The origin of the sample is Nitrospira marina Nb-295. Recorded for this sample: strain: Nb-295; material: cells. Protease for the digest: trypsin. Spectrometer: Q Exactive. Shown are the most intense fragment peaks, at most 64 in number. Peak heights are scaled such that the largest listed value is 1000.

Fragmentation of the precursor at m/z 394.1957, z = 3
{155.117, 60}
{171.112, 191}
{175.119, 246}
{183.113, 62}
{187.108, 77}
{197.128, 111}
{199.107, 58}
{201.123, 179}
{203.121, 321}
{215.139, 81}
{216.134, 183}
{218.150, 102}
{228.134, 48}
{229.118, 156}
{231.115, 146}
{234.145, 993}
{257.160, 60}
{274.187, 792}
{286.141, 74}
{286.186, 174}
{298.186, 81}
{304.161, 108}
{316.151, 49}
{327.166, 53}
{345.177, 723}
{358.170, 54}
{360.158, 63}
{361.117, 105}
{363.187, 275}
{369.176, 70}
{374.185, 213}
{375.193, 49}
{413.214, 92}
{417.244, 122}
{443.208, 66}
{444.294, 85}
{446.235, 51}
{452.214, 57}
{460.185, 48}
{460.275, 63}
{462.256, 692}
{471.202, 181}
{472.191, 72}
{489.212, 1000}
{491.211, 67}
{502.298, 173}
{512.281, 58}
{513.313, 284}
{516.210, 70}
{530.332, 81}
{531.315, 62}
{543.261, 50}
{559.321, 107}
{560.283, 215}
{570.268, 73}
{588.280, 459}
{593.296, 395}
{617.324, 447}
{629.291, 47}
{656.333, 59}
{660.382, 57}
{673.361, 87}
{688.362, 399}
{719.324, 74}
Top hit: SEKGWMVMGR
Probability: 80%
Other candidates: none close
Observed mass: 1179.565 Da
Assigned peaks: y1+ at 175.119; b3-H2O+ at 327.166; b3+ at 345.177; b6++ at 360.158; y3+ at 363.187; y4+ at 462.256; a5+ at 560.283; b5-H2O+ at 570.268; b5+ at 588.280; y5+ at 593.296; b6+ at 719.324